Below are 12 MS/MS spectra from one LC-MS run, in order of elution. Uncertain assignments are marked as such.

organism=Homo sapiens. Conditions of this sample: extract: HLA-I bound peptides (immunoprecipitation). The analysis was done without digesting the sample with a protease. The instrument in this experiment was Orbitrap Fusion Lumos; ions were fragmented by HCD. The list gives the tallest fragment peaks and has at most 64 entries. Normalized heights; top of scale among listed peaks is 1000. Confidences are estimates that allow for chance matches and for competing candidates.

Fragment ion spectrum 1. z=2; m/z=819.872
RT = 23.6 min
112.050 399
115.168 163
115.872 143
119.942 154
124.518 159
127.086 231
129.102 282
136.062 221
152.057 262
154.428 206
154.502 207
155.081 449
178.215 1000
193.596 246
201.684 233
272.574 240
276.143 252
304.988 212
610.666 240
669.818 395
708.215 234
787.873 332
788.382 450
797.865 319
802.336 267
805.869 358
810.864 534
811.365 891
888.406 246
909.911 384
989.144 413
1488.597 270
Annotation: no ion series assigned
Call: no peptide assigned

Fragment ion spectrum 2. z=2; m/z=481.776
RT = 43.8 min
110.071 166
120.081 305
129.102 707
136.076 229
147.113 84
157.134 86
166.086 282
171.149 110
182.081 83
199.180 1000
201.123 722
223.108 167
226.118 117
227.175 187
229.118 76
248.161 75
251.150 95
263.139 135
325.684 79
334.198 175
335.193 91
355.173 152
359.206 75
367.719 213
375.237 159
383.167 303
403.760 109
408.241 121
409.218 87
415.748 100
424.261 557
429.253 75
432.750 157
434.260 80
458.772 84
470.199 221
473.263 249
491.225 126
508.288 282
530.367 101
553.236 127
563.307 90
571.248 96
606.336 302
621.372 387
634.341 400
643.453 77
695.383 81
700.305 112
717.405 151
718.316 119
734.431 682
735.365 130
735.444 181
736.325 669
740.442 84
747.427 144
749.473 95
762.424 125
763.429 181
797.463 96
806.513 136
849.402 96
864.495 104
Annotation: 201.123 a(2), 734.431 y(6), 424.261 y(7)(2+), 120.081 imm. F, 606.336 y(5), 166.086 y(1), 473.263 precursor-NH3(2+), 367.719 y(6)(2+), 223.108 y(2), 717.405 y(6)-NH3, 415.748 y(7)-NH3(2+), 797.463 b(7), 740.442 b(6), 229.118 b(2), 359.206 y(6)-NH3(2+)
Call: DLKRINGF - probable, 90%
Theoretical neutral mass: 961.5345 Da
Bonds covered: 5 of 7
Probably mixed in: PNKQNLIAEVSTK (3+, m/z 481.27): 147.113 y(1), 248.161 y(2), 335.193 y(3), 434.260 y(4), 563.307 y(5), 634.341 y(6), 695.383 b(6), 747.427 y(7)

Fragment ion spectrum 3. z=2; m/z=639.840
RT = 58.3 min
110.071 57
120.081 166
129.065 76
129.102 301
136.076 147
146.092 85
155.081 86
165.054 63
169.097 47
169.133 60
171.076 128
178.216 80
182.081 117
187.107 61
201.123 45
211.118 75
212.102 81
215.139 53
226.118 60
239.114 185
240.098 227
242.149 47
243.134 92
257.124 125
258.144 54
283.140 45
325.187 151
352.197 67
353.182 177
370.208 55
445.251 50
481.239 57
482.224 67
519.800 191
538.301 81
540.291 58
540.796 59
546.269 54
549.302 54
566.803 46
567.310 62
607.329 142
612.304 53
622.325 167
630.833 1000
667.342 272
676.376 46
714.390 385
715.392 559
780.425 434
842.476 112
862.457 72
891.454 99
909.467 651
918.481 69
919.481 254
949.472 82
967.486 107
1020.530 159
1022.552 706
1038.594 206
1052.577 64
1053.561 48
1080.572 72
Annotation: 630.833 precursor-H2O(2+), 1022.552 y(8), 909.467 y(7), 780.425 y(6), 667.342 y(5), 240.098 b(2)-NH3, 239.114 b(2)-H2O, 353.182 b(3)-NH3, 136.076 imm. Y, 257.124 b(2), 182.081 y(1), 967.486 b(8)-NH3, 891.454 y(7)-H2O, 243.134 int(IE), 538.301 y(4), 1080.572 b(9)-NH3, 482.224 b(4)-NH3, 352.197 b(3)-H2O, 567.310 y(9)-H2O(2+) 13C, 540.796 b(9)-H2O(2+) 13C, 540.291 b(9)-H2O(2+), 481.239 b(4)-H2O, 370.208 b(3), 549.302 b(9)(2+), 215.139 int(IE-CO), 242.149 int(QI), 566.803 y(9)-H2O(2+), 201.123 int(SL)
Call: QQIEIERSLY - confident, 99%
Theoretical neutral mass: 1277.6616 Da
Bonds covered: 6 of 9

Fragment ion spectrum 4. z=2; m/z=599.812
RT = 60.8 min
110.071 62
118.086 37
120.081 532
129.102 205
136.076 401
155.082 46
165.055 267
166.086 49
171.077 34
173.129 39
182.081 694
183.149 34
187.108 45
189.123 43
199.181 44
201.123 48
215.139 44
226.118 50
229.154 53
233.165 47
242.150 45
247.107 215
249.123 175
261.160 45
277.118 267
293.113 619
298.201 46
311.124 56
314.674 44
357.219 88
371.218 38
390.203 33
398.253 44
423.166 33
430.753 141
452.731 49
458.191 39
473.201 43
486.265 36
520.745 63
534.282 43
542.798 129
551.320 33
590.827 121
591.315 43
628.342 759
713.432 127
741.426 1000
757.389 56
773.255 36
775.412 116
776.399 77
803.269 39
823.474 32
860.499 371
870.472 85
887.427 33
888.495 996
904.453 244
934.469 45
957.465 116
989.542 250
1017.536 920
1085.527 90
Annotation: 741.426 b(6), 888.495 b(7), 1017.536 b(8), 628.342 b(5), 182.081 y(1), 293.113 y(2)-H2O, 120.081 imm. F, 136.076 imm. Y, 860.499 a(7), 277.118 int(FE), 989.542 a(8), 249.123 int(FE-CO), 713.432 a(6), 957.465 y(7), 1085.527 y(8), 311.124 y(2), 233.165 int(IF-CO), 261.160 int(IF), 242.150 b(2), 314.674 b(5)(2+), 398.253 b(3), 458.191 y(3), 371.218 b(6)(2+), 390.203 int(EIF)
Call: IQRTEIFEY - probable, 95%
Theoretical neutral mass: 1197.6030 Da
Bonds covered: 7 of 8

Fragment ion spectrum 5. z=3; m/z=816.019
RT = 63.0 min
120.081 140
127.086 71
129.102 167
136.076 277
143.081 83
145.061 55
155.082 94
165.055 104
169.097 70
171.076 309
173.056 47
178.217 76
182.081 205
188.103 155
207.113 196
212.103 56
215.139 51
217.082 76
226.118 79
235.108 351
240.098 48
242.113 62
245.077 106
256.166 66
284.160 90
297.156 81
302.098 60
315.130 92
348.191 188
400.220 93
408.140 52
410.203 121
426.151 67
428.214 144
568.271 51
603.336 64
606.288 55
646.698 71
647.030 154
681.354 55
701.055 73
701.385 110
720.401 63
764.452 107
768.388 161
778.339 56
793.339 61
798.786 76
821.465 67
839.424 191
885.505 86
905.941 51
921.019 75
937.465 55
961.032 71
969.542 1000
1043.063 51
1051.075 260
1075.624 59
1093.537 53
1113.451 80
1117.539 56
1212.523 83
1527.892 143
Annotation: no ion series assigned
Call: unassigned

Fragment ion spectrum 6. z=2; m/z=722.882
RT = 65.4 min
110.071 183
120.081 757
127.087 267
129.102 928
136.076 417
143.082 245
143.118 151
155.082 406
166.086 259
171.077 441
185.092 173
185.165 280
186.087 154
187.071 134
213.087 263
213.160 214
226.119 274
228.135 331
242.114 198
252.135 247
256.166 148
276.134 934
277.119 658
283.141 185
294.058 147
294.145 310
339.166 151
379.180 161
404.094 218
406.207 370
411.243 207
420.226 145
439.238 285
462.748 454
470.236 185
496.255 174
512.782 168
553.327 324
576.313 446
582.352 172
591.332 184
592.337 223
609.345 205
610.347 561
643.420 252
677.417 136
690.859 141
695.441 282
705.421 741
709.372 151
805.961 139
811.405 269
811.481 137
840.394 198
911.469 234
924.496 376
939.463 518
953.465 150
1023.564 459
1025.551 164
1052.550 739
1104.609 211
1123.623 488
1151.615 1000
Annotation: 1151.615 b(12), 276.134 y(2)-H2O, 120.081 imm. F, 1052.550 b(11), 277.119 y(2)-NH3, 939.463 b(10), 1123.623 a(12), 576.313 b(12)(2+), 294.145 y(2), 226.119 b(3), 166.086 y(1), 911.469 a(10), 1104.609 y(10), 840.394 b(9), 470.236 b(10)(2+)
Call: GAPDGSQRAVLVQF - confident, 98%
Theoretical neutral mass: 1443.7470 Da
Bonds covered: 7 of 13

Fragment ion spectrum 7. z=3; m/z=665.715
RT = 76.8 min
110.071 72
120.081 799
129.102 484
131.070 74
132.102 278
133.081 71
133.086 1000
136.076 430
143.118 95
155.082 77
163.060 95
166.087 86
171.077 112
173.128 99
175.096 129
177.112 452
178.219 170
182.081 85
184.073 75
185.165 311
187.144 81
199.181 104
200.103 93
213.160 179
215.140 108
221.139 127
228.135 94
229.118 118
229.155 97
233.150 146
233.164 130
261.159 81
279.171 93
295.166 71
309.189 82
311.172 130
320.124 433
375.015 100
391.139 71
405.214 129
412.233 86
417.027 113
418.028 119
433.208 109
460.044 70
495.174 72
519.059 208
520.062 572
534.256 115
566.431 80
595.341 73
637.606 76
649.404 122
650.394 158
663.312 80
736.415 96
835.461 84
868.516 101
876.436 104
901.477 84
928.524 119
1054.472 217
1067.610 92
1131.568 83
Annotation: no ion series assigned
Call: not identified

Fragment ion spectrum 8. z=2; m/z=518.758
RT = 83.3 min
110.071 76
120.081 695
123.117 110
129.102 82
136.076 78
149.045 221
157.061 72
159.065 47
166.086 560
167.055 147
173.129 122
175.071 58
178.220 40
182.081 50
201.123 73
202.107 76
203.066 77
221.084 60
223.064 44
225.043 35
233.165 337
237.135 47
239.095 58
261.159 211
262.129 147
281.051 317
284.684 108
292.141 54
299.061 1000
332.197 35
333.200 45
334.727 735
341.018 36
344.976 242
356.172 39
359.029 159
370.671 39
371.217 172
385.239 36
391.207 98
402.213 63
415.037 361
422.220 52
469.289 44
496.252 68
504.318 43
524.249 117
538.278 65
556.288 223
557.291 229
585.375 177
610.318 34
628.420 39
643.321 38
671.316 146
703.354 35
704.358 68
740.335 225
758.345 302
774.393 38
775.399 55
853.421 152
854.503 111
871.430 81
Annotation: 120.081 imm. F, 166.086 y(1), 758.345 b(7), 740.335 b(7)-H2O, 261.159 y(2)-H2O, 853.421 b(8)-H2O, 671.316 b(6), 524.249 b(5), 871.430 b(8), 203.066 b(2), 110.071 imm. H, 496.252 a(5), 175.071 a(2), 356.172 int(AHF), 370.671 b(7)-H2O(2+), 643.321 a(6), 703.354 y(6)-H2O
Call: SDLAHFSLF - probable, 90%
Theoretical neutral mass: 1035.5025 Da
Bonds covered: 5 of 8

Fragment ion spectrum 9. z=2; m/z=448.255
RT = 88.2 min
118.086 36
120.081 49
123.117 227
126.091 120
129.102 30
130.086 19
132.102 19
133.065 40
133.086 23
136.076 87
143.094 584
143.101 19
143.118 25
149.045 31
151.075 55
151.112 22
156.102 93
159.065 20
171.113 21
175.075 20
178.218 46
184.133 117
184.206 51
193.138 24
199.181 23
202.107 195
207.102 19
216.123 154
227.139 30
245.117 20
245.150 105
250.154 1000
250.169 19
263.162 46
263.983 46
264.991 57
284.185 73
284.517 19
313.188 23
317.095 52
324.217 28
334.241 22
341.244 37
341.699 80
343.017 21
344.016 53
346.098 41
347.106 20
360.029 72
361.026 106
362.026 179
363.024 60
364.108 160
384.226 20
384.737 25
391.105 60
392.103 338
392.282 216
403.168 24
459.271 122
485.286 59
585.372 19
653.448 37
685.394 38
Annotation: no ion series assigned
Call: no confident match

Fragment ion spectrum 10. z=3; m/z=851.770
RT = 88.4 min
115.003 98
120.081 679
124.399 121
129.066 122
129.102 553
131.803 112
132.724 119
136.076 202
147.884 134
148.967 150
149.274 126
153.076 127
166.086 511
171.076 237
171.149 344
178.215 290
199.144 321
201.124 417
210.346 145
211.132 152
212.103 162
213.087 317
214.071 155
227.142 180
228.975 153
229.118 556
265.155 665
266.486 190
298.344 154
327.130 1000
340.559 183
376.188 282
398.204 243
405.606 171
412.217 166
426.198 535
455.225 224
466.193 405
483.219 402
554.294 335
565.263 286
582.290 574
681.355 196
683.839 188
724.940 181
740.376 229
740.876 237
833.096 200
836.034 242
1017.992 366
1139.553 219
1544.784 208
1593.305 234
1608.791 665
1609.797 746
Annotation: 327.130 int(PDN), 1609.797 b(15) 13C, 120.081 imm. F, 1608.791 b(15), 265.155 y(2), 582.290 int(PDNVGV), 229.118 b(2), 426.198 int(PDNV), 166.086 y(1), 201.124 a(2), 483.219 int(PDNVG), 376.188 b(3), 740.876 b(14)(2+) 13C, 740.376 b(14)(2+), 1139.553 b(11), 683.839 b(13)(2+)
Call: VEFSSGLKGM[+15.9949]SLNLEPDNVGVVVF - probable, 90%
Theoretical neutral mass: 2552.2832 Da
Bonds covered: 8 of 23

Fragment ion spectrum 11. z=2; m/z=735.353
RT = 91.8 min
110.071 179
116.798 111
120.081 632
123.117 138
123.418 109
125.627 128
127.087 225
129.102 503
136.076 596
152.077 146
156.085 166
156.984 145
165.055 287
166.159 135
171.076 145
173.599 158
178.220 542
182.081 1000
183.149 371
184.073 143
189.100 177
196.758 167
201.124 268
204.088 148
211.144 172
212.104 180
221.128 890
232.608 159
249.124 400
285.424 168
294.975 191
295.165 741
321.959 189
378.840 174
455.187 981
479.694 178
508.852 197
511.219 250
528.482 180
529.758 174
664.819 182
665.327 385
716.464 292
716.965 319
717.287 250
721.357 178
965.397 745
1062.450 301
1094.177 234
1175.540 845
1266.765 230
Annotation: 182.081 y(1), 455.187 int(PAGGGD), 221.128 a(2), 1175.540 b(12), 965.397 b(10), 295.165 y(2), 120.081 imm. F, 136.076 imm. Y, 249.124 b(2), 183.149 int(PI-CO), 1062.450 b(11), 511.219 b(4), 211.144 int(PI)
Call: TFFDPAGGGDPILY - probable, 90%
Theoretical neutral mass: 1468.6874 Da
Bonds covered: 6 of 13

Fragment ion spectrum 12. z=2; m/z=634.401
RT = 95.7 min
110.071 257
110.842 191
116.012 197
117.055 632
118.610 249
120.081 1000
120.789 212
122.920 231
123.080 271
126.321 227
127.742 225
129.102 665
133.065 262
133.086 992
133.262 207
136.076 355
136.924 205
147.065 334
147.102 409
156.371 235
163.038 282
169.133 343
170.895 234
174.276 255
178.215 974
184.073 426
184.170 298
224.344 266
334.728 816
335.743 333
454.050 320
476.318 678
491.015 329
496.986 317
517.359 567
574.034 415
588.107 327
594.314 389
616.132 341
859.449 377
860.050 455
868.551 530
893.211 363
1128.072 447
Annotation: no ion series assigned
Call: not identified